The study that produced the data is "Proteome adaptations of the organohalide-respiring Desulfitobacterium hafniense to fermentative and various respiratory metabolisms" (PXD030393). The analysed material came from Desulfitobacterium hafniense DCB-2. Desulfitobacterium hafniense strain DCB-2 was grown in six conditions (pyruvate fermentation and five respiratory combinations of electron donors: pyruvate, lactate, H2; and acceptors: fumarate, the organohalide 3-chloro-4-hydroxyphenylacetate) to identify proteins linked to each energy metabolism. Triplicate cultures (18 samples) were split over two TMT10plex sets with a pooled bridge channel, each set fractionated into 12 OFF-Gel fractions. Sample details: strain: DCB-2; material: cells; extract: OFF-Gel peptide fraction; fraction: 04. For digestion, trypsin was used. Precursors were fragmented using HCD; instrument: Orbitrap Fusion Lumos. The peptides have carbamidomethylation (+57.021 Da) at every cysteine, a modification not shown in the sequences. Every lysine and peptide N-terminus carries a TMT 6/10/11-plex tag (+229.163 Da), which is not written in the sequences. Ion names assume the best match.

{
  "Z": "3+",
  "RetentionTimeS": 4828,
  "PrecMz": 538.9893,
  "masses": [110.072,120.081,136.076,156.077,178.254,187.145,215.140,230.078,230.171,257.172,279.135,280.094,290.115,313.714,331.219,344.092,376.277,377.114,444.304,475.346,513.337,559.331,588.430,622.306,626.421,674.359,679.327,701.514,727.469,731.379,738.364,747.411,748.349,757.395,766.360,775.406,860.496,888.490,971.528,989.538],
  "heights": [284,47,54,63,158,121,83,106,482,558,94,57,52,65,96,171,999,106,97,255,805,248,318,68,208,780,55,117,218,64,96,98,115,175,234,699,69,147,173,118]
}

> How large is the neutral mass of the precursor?
1613.946 Da; that is (m/z − 1.00728) times 3.

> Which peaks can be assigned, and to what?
[(376.277, "y1 +K"), (513.337, "y2 +H"), (257.172, "y2(2+)"), (626.421, "y3 +L"), (313.714, "y3(2+)"), (727.469, "y4 +T"), (331.219, "b1 +T"), (444.304, "b2 +L"), (559.331, "b3 +D"), (674.359, "b4 +D"), (775.406, "b5 +T"), (888.490, "b6 +I"), (989.538, "b7 +T"), (757.395, "b5-H2O"), (971.528, "b7-H2O"), (747.411, "a5"), (860.496, "a6"), (187.145, "int(TI-CO)"), (215.140, "int(TI)"), (110.072, "imm. H"), (230.171, "tag ion")]

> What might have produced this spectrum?
1. TLDDTITLHK	almost certain

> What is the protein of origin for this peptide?
Restriction modification system DNA specificity domain protein (Dhaf_3953, B8FSH8), residues 182 to 191; number of other genes with the same peptide: 1.

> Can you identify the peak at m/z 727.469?
mz=727.469; ion=y4; description=the last 4 residues (TLHK), charge 1+